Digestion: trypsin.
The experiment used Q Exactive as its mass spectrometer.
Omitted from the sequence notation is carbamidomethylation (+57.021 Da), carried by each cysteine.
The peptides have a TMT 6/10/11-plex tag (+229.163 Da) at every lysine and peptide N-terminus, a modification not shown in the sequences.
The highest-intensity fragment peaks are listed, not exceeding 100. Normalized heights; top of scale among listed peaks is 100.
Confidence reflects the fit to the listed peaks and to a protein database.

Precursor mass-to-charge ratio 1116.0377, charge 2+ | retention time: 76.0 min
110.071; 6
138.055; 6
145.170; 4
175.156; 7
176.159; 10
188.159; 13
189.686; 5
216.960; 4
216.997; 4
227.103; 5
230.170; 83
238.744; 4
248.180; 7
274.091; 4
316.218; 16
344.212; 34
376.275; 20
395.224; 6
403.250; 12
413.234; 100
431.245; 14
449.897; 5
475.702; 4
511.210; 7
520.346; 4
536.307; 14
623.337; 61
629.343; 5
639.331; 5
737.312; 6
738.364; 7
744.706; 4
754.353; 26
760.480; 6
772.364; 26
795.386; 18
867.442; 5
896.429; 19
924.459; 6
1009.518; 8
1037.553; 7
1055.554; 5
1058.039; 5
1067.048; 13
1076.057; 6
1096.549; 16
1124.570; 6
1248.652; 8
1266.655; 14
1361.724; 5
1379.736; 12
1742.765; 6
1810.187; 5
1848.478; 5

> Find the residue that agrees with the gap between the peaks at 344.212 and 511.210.
The step is 166.998; serine (S) with phosphorylation has residue mass 166.998 and matches it.

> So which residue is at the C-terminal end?
Lysine, K.

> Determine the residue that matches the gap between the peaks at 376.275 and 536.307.
They sit 160.032 apart, and that matches cysteine (C) with carbamidomethylation (residue mass 160.031).

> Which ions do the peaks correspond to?
227.103 (PE internal) | 230.170 (cleaved tag) | 316.218 (a1) | 344.212 (b1) | 376.275 (y1) | 413.234 (b2-H3PO4) | 511.210 (b2) | 536.307 (y2) | 623.337 (y3) | 639.331 (b4-H3PO4) | 737.312 (b4) | 738.364 (y4) | 754.353 (b5-H3PO4) | 795.386 (y5) | 867.442 (b6-H3PO4) | 896.429 (y6) | 924.459 (b7-H3PO4) | 1009.518 (y7) | 1037.553 (b8-H3PO4) | 1067.048 (precursor-H3PO4²⁺) | 1096.549 (y8) | 1124.570 (b9-H3PO4) | 1248.652 (y10-H2O) | 1266.655 (y10) | 1361.724 (y11-H2O) | 1379.736 (y11)

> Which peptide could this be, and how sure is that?
- NS[Phospho]PEDLGLSLTGDSCK | 0.99

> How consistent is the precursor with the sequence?
We calculate m/z 1116.0370, so the error is +0.6 ppm.

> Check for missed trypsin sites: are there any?
None present.

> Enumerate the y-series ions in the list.
y1, y2, y3, y4, y5, y6, y7, y8, y10 and y11.

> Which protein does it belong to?
TP53-binding protein 1 (TP53BP1, Q12888), residues 499 to 514.